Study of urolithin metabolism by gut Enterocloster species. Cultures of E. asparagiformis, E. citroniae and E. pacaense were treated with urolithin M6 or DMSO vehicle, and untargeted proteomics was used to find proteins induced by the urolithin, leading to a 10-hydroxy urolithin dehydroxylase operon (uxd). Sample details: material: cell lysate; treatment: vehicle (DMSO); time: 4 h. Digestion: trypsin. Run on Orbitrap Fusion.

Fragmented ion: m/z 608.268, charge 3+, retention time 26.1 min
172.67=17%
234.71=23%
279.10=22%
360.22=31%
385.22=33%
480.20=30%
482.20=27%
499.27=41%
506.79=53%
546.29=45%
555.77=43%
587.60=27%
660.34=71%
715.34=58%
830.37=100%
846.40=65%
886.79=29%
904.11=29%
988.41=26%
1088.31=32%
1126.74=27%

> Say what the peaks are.
360.22 (y4), 546.29 (y6 +GE), 660.34 (y7 +N), 846.40 (y9 +GE), 385.22 (b3 +RVE), 499.27 (b4 +N), 715.34 (b6 +TD), 830.37 (b7 +D), 480.20 (b8-H2O 2+)

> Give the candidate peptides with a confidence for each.
RVENTDDM[Oxidation]GENGEAAAK (0.99)

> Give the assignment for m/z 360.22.
It is y4 at m/z 360.22: the last 4 residues (AAAK), charge 1+.

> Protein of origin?
Oleate hydratase (ABID13_001978, A0A3E2VSB7, Enterocloster citroniae), residues 303 to 319.

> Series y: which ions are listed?
y4, y6, y7 and y9.

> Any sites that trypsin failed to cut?
The peptide has 1, after R1.